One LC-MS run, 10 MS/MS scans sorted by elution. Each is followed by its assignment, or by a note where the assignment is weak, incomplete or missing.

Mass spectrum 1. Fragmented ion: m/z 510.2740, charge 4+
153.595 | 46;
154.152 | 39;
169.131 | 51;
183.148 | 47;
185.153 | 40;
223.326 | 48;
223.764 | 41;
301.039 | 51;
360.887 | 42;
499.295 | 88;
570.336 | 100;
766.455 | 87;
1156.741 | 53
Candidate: NPLEVTSIHGSHPVAPAGVR
Confidence: low
Next best: none
Neutral mass: 2037.067 Da
Identified fragments: 499.295 = y5, 570.336 = y6, 766.455 = y8

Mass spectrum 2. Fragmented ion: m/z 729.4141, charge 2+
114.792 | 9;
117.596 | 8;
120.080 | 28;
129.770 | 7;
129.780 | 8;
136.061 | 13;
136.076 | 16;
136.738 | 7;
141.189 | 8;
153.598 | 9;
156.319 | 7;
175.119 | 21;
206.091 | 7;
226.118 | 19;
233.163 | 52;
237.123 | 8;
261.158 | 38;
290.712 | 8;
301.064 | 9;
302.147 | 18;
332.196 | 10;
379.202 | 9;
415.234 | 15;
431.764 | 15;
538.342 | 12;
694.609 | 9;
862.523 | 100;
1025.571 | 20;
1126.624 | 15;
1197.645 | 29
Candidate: IFATYPQVILHR
Confidence: high
Next best: none
Chemical formula: C70H108N18O16; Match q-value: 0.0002; Protein: Putative Tn7-like transposition protein C (NITMOv2_0118, A0A0K2G6J0); Organism: Nitrospira moscoviensis; Neutral mass: 1456.814 Da; Order not shown by the fragments: I1-F2, P6-V8, I9-H11
Identified fragments: 120.080 = immonium F, 136.076 = immonium Y, 175.119 = y1, 226.118 = internal-PQ, 233.163 = a2, 261.158 = b2, 332.196 = b3, 415.234 = b4-H2O, 431.764 = y7++, 538.342 = y4, 862.523 = y7, 1025.571 = y8, 1126.624 = y9, 1197.645 = y10

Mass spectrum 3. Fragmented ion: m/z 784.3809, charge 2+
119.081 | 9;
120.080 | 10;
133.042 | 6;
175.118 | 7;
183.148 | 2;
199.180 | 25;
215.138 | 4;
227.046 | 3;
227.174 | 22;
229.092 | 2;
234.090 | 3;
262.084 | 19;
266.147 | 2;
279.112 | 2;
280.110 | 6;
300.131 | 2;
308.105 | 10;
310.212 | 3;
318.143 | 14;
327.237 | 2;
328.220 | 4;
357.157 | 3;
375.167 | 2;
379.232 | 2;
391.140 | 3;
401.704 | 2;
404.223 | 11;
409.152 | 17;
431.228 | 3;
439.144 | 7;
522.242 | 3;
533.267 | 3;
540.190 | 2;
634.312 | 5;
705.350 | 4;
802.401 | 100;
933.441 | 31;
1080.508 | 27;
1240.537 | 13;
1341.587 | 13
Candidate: ILTC[+57.0215]FMPATEGTAR
Confidence: high
Next best: none
Chemical formula: C67H110N18O21S2; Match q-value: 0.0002; Protein: ABC-type transport system, ATPase component (NITMOv2_1175, A0A0K2G9F7); Organism: Nitrospira moscoviensis; Neutral mass: 1566.747 Da; Order not shown by the fragments: G11-A13
Identified fragments: 120.080 = immonium F, 133.042 = immonium C(cam), 175.118 = y1, 199.180 = a2, 215.138 = internal-LT, 227.174 = b2, 234.090 = internal-TC[+57.0215]-CO, 262.084 = internal-TC[+57.0215], 279.112 = internal-FM, 280.110 = internal-C[+57.0215]F-CO, 308.105 = internal-C[+57.0215]F, 310.212 = b3-H2O, 328.220 = b3, 357.157 = internal-LTC[+57.0215]-H2O, 375.167 = internal-LTC[+57.0215], 391.140 = internal-TC[+57.0215]F-H2O, 401.704 = y8++, 404.223 = y4, 409.152 = internal-TC[+57.0215]F, 439.144 = internal-C[+57.0215]FM, 533.267 = y5, 540.190 = internal-TC[+57.0215]FM, 634.312 = y6, 705.350 = y7, 802.401 = y8, 933.441 = y9, 1080.508 = y10, 1240.537 = y11, 1341.587 = y12

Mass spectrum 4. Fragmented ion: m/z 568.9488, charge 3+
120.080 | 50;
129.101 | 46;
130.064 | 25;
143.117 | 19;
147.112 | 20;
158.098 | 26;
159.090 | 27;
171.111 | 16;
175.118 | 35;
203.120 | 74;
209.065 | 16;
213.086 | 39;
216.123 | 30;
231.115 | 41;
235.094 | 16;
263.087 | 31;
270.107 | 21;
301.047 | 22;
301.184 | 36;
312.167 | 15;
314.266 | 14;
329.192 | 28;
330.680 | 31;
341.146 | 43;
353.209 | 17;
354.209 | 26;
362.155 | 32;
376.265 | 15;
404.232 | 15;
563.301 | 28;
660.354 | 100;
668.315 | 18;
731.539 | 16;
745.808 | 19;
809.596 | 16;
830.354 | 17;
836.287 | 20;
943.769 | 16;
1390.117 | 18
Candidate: MVMMLPDGAVPPHPGR
Confidence: fairly high
Next best: none
Chemical formula: C74H121N21O19S3; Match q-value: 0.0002; Protein: Histidine--tRNA ligase (hisS, A0A0K2GJW2); Organism: Nitrospira moscoviensis; Neutral mass: 1703.825 Da; Order not shown by the fragments: M1-V2, M4-V10, P12-H13, P14-G15
Identified fragments: 175.118 = y1, 203.120 = a2, 231.115 = b2, 270.107 = internal-PDG, 312.167 = y3-NH3, 329.192 = y3, 330.680 = y6++, 341.146 = internal-PDGA, 362.155 = b3, 563.301 = y5, 660.354 = y6

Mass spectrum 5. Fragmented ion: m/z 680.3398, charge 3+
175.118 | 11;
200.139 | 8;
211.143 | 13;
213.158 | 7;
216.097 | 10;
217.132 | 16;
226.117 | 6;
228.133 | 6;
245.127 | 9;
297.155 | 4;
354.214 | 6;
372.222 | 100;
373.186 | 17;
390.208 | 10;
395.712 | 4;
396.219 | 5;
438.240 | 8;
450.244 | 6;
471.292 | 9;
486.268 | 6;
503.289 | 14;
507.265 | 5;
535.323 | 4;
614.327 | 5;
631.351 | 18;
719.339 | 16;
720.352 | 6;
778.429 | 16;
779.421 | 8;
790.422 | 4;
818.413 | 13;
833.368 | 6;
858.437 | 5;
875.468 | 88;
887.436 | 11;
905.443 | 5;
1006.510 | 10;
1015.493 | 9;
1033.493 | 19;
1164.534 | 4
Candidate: AAIGHGPDVSQMPFQLSQR
Confidence: high
Next best: none
Chemical formula: C88H139N27O27S; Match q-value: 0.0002; Protein: Pup--protein ligase (NITMOv2_0805, A0A0K2G8H4); Organism: Nitrospira moscoviensis; Neutral mass: 2037.998 Da; Order not shown by the fragments: A1-H5, P7-D8, P13-F14, S17-Q18
Identified fragments: 175.118 = y1, 216.097 = internal-SQ, 217.132 = internal-PF-CO, 245.127 = internal-PF, 373.186 = y3-NH3, 390.208 = y3, 438.240 = y7++, 450.244 = b5, 486.268 = y4-NH3, 503.289 = y4, 507.265 = b6, 614.327 = y5-NH3, 631.351 = y5, 719.339 = b8, 790.422 = a9, 818.413 = b9, 858.437 = y7-NH3, 875.468 = y7, 887.436 = b10-H2O, 905.443 = b10, 1006.510 = y8, 1015.493 = b11-H2O, 1033.493 = b11, 1164.534 = b12

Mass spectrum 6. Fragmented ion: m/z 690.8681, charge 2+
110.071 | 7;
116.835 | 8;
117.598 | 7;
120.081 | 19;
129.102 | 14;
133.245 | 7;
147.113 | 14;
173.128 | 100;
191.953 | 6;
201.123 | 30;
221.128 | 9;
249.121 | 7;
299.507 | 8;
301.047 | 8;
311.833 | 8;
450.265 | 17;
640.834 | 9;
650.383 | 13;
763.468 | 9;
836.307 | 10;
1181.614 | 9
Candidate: SISSENISLFGVK
Confidence: fairly high
Next best: none
Chemical formula: C61H101N15O21; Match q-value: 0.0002; Protein: Uncharacterized protein (NITMOv2_0369, A0A0K2G791); Organism: Nitrospira moscoviensis; Neutral mass: 1379.722 Da; Order not shown by the fragments: S1-I2, S3-N6, S8-L9, F10-V12
Identified fragments: 120.081 = immonium F, 129.102 = y1-H2O, 147.113 = y1, 173.128 = a2, 201.123 = b2, 450.265 = y4, 650.383 = y6, 763.468 = y7

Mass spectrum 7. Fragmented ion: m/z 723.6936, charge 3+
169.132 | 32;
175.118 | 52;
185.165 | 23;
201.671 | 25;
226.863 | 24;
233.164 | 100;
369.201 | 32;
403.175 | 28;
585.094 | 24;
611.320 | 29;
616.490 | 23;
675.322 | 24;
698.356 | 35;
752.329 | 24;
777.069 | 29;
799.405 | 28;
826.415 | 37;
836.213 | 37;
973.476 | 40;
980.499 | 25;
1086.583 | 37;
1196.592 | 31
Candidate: IFPVDSEHSAIFQSLEGHR
Confidence: fairly high
Next best: none
Chemical formula: C97H145N27O30; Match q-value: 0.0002; Protein: 1-deoxy-D-xylulose 5-phosphate reductoisomerase (dxr, A0A0K2GA35); Organism: Nitrospira moscoviensis; Neutral mass: 2168.059 Da; Order not shown by the fragments: I1-D5, S6-A10, L15-E16, G17-H18
Identified fragments: 175.118 = y1, 233.164 = a2, 369.201 = y3, 611.320 = y5, 698.356 = y6, 799.405 = y14++, 826.415 = y7, 973.476 = y8, 1086.583 = y9, 1196.592 = b11

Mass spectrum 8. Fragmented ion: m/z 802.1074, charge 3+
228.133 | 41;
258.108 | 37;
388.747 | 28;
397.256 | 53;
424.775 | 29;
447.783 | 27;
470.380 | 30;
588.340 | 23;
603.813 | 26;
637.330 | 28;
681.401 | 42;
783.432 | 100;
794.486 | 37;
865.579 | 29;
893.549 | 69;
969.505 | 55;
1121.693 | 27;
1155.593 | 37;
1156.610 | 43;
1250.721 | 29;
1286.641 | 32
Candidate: EKRPAVIVVQEWWGLTDHIK
Confidence: fairly high
Next best: none
Chemical formula: C112H174N30O29; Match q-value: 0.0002; Protein: Dienelactone hydrolase-like enzyme (NITMOv2_1414, A0A0K2GA41); Organism: Nitrospira moscoviensis; Neutral mass: 2403.300 Da; Order not shown by the fragments: E1-V6, V9-E11, G14-D17, H18-K20
Identified fragments: 228.133 = internal-VQ, 258.108 = internal-QE, 388.747 = b7-H2O++, 397.256 = y3, 681.401 = b6, 783.432 = y7, 794.486 = b7, 893.549 = b8, 969.505 = y8, 1155.593 = y9

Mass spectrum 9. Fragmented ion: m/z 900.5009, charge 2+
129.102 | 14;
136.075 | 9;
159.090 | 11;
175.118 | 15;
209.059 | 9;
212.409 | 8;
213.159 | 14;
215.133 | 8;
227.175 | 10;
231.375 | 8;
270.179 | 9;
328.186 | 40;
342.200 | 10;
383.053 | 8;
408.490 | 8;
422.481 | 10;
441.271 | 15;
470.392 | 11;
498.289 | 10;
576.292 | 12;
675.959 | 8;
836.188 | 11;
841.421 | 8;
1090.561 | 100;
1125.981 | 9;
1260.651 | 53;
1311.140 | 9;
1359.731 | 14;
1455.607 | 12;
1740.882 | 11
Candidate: VDILVGLPTFNNAATVR
Confidence: fairly high
Next best: none
Chemical formula: C81H134N22O24; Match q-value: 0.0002; Protein: Glycosyl transferase, family 2 (NITMOv2_3872, A0A0K2GHC9); Organism: Nitrospira moscoviensis; Neutral mass: 1798.987 Da; Order not shown by the fragments: V1-I3, V5-L7, P8-V16
Identified fragments: 175.118 = y1, 213.159 = internal-LV, 227.175 = internal-IL, 270.179 = internal-LVG, 328.186 = b3, 342.200 = internal-DIL, 441.271 = b4, 1090.561 = y10, 1359.731 = y13

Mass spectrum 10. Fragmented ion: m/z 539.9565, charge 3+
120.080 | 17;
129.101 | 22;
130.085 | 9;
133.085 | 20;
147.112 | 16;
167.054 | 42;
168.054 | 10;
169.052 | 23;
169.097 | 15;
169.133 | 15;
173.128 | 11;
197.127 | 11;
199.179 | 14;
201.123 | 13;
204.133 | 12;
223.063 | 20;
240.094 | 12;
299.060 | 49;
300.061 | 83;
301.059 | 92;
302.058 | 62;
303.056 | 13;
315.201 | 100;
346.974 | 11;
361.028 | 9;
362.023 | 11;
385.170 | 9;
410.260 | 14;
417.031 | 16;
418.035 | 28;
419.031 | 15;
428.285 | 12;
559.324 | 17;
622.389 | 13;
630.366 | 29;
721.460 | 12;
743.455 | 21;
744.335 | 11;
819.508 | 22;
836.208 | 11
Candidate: MDSVTVELLAMLPAK
Confidence: fairly high
Next best: none
Chemical formula: C71H124N16O22S2; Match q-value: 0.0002; Protein: Protein TolQ (tolQ, A0A0K2GHI7); Organism: Nitrospira moscoviensis; Neutral mass: 1616.848 Da; Order not shown by the fragments: M1-L8, P13-A14
Identified fragments: 129.101 = y1-H2O, 130.085 = y1-NH3, 147.112 = y1, 201.123 = y2-NH3, 315.201 = y3, 428.285 = y4, 559.324 = y5, 630.366 = y6, 743.455 = y7

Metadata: Sample organism: Nitrospira moscoviensis. Sample details: run type: fraction series; strain: M-1; genome: NZ_CP011801.1; material: cells; medium: NOB mineral salts medium with nitrite; setting: membrane bioreactor, steady state; extract: soluble protein fraction, high pH reversed-phase fractionated; fraction: high pH fraction 7. Cleavage enzyme: trypsin. Analysis was carried out on Q Exactive.